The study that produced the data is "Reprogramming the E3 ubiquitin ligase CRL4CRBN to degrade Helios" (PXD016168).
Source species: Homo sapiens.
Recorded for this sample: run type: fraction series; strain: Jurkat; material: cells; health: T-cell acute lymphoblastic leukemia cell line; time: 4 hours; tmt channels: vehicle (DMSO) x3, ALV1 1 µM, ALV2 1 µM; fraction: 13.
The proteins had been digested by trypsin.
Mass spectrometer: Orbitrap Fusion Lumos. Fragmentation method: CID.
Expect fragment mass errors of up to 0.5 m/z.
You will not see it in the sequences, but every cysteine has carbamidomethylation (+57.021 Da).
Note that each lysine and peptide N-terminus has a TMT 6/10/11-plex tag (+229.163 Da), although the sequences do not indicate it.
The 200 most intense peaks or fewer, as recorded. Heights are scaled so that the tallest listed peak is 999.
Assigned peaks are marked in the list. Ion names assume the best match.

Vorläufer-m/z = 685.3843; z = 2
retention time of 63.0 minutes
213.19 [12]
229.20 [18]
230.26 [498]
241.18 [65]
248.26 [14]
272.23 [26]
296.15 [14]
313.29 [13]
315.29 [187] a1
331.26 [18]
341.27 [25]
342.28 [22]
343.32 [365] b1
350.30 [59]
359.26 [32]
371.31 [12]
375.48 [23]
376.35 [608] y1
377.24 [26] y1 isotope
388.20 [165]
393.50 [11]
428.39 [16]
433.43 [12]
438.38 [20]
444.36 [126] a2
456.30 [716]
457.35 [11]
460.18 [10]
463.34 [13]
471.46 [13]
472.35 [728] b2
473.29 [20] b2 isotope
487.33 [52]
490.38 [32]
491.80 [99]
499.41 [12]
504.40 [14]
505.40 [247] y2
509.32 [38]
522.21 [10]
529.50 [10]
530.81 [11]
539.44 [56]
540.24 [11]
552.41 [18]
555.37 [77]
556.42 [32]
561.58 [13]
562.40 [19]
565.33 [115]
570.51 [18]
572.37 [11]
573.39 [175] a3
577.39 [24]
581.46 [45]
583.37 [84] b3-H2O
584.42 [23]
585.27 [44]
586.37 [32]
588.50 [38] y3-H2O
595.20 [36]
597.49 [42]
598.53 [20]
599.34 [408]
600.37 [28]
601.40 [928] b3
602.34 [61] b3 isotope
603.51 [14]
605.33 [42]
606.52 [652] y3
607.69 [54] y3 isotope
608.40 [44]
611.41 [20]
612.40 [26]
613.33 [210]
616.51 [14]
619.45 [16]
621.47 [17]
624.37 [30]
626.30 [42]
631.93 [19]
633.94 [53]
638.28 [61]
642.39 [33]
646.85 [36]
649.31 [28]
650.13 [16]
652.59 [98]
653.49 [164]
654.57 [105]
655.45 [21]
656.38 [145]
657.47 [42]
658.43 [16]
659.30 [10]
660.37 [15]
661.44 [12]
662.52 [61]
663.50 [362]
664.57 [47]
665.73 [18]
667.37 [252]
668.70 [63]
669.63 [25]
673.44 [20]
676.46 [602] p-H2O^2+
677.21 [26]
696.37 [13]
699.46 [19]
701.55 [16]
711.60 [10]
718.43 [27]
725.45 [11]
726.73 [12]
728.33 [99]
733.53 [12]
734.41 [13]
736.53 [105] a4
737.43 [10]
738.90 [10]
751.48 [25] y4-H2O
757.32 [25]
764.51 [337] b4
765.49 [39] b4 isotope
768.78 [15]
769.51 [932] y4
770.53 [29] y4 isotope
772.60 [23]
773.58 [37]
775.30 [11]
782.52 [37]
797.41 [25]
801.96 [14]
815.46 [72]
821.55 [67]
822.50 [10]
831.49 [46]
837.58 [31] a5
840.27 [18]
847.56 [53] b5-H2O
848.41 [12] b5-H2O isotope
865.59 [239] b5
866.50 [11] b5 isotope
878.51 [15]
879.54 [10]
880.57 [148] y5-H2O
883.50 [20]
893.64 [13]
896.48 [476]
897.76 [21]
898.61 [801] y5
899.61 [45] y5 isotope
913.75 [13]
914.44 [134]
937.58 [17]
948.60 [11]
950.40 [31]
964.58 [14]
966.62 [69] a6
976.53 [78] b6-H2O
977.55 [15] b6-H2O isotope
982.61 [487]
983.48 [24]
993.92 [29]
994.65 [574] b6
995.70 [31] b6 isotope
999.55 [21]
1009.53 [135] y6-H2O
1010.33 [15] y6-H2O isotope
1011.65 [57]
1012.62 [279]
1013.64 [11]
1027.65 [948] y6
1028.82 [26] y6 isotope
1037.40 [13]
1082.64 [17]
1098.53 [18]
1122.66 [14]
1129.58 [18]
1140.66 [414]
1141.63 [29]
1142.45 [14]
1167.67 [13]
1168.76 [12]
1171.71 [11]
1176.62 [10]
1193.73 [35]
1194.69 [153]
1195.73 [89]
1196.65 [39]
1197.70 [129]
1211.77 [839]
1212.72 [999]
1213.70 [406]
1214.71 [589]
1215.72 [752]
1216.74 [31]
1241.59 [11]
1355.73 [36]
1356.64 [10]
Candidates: {"LEEYTEK": 0.99}
PTMs: only the fixed ones; Theoretical neutral mass: 1368.7542 Da; Bonds covered: 6 of 6; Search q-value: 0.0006; From protein: Mitochondrial genome maintenance exonuclease 1 (MGME1, Q9BQP7); Residues: 325-331; Observed mass: 1368.754 Da; Residues whose order the peaks leave open: none